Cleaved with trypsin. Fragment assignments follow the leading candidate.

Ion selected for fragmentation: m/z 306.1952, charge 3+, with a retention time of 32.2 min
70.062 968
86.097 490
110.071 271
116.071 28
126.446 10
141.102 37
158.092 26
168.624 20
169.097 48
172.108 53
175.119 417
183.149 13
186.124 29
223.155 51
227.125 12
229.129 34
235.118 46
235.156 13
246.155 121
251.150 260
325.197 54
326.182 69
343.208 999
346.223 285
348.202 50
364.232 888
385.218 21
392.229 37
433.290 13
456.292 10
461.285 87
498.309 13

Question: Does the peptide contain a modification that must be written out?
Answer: No, none to report.

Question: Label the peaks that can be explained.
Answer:
175.12 → y1
246.16 → y2
343.21 → y3
172.11 → y3++
456.29 → y4
251.15 → b2
364.23 → b3
461.29 → b4
158.09 → y1-NH3
229.13 → y2-NH3
325.20 → y3-H2O
326.18 → y3-NH3
346.22 → b3-H2O
223.16 → a2
433.29 → a4
141.10 → PA-CO internal
169.10 → PA internal
86.10 → imm L/I
110.07 → imm H

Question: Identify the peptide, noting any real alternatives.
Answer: HLIPLPAR (99%)

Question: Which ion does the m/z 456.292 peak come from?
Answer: It is y4 at m/z 456.292: the last 4 residues (LPAR), charge 1+.

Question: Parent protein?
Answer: Nucleoporin NUP37 (SMACR_12120, A0A8S8ZJ34), residues 607 to 614.